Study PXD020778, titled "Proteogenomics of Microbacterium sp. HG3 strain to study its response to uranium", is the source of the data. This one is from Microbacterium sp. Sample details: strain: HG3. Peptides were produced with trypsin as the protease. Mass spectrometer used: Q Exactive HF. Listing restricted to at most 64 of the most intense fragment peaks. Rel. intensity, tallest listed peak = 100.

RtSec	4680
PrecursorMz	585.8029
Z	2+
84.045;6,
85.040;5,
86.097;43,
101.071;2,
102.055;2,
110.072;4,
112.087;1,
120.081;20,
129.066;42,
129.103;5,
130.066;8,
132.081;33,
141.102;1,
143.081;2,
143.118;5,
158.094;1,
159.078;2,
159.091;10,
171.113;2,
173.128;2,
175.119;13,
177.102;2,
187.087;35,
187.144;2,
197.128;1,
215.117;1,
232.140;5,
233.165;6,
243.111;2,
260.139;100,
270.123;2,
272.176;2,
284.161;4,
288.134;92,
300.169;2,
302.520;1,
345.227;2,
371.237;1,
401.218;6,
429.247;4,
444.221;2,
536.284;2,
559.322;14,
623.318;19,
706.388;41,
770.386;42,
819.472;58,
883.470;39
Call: TWLFSTM(+15.99)LR (0.99)
Molecular formula: C54H83N13O14S; Intensity explained: 73%; Cleavages seen: 5 of 8; Measured neutral mass: 1169.591 Da; Stretches of unproven order: T1-W2, T6-L8
Ion assignments:
- imm. L/I, 86.097
- imm. R-NH3, 112.087
- imm. F, 120.081
- y(1)-NH3, 158.094
- imm. W, 159.091
- y(1), 175.119
- a(2), 260.139
- b(2)-H2O, 270.123
- internal-WL-CO, 272.176
- b(2), 288.134
- internal-WL, 300.169
- b(3), 401.218
- y(4), 536.284
- y(5)-CH4SO, 559.322
- y(5), 623.318
- y(6)-CH4SO, 706.388
- y(6), 770.386
- y(7)-CH4SO, 819.472
- y(7), 883.470